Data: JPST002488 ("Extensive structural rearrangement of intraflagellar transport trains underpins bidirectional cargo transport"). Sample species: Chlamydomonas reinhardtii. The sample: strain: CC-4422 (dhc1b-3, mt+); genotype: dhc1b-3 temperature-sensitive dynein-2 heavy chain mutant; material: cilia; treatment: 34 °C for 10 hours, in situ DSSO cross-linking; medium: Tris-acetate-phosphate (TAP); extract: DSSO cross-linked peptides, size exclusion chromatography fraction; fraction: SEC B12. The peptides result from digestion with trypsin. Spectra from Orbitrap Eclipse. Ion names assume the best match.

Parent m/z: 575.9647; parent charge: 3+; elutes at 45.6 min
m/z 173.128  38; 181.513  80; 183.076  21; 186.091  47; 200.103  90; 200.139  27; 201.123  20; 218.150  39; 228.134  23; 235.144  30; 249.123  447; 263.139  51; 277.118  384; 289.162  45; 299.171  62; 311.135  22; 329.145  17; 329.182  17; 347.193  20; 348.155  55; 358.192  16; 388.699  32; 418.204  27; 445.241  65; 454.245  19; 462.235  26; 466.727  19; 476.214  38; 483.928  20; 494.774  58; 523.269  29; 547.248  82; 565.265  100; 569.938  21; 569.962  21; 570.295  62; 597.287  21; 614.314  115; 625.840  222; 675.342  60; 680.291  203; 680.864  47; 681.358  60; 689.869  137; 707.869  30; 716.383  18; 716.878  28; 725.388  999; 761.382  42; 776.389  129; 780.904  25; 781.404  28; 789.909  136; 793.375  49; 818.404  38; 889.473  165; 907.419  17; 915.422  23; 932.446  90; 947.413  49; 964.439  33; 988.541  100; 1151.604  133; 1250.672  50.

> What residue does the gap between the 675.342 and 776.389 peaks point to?
The gap amounts to 101.047; the matching residue is threonine (T) at residue mass 101.048.

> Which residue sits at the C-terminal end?
The residue is arginine (R).

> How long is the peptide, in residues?
It contains 15 residues.

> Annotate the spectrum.
y3 (289.16), y4 (418.20), y5 (547.25), y6 (675.34), y7 (776.39), y7 2+ (388.70), y8 (889.47), y8 2+ (445.24), y9 (988.54), y9 2+ (494.77), y10 (1151.60), y11 (1250.67), y11 2+ (625.84), y12 2+ (689.87), y13 2+ (725.39), y13 3+ (483.93), y14 2+ (789.91), b2 (277.12), b3 (348.16), b4 (476.21), y12-H2O 2+ (680.86), y12-NH3 2+ (681.36), y13-H2O 2+ (716.38), y13-NH3 2+ (716.88), y14-H2O 2+ (780.90), a2 (249.12), precursor-H2O 3+ (569.96), precursor-NH3 3+ (570.30), internal AQ (200.10), internal QV-CO (200.14), internal QV (228.13), internal VY-CO (235.14), internal VY (263.14), internal AQV (299.17), internal EAQ-H2O (311.14), internal EAQ (329.15), internal AQVY (462.24), y14-H2O 2+ isotope (781.40)

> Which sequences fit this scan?
FEAQVYVLTKEEGGR
Estimated confidence: secure, 99%